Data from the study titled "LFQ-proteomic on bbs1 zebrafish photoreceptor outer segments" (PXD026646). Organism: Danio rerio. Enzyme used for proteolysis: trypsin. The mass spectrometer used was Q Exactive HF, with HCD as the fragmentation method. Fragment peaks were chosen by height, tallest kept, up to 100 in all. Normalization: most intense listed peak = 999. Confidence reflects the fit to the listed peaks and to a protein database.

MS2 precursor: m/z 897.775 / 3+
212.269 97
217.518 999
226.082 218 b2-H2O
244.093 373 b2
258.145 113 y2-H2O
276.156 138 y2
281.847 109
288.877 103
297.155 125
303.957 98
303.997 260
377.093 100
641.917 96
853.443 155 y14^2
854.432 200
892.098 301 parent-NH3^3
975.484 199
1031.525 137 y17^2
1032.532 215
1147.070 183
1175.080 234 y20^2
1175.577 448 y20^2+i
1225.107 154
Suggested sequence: ENVGTEIQDFRPHFAGEIFLDEK [uncertain, 60%]